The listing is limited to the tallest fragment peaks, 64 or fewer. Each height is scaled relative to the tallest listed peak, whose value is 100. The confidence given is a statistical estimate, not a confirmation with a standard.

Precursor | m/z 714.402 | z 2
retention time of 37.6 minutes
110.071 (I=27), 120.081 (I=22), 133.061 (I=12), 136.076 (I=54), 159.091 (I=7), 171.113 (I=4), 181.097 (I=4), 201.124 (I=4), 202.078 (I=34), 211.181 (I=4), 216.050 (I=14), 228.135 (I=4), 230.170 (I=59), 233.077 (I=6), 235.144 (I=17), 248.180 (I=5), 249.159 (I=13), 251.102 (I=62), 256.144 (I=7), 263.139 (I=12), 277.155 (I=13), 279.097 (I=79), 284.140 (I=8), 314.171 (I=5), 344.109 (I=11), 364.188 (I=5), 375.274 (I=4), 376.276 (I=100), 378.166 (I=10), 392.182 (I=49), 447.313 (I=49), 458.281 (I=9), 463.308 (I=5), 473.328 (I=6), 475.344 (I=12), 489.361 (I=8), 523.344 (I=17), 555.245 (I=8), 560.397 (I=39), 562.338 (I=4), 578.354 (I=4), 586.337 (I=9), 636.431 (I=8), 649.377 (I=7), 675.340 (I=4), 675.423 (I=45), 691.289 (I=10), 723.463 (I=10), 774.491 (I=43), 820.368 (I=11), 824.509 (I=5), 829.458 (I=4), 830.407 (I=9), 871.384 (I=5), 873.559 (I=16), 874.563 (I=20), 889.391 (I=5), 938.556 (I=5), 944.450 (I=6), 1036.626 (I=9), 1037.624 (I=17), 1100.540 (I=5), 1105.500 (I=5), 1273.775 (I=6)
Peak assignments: imm. Y 136.076, whole tag 230.170, internal YV-CO 235.144, internal YI-CO 249.159, a2 251.102, internal YV 263.139, internal YI 277.155, b2 279.097, internal VVD 314.171, a3 364.188, y1 376.276, b3 392.182, y2 447.313, b4 555.245, y3 560.397, y4 675.423, y5 774.491, y6 873.559, y7 1036.626
Best hit: DYIYVVDLAK(tmt)
Reliability: 99%
Could also be: none close
Chemical formula: C65[13C]4H107N12[15N]O19
Calculated monoisotopic mass: 1426.7911 Da
Explained intensity: 63%
Backbone bonds with an ion: 8 of 9
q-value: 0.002
Order taken from the database: D1-Y2

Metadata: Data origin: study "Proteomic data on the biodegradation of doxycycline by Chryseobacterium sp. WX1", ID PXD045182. Biological source: Chryseobacterium sp. P567. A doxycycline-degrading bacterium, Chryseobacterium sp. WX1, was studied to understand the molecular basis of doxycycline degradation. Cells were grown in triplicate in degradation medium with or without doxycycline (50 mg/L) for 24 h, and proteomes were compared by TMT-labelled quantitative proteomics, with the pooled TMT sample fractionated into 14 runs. Recorded for this sample: strain: WX1; material: cells; time: 24 h; medium: doxycycline degradation medium. Digestion: trypsin. Fragmentation: HCD; instrument: Orbitrap Exploris 480.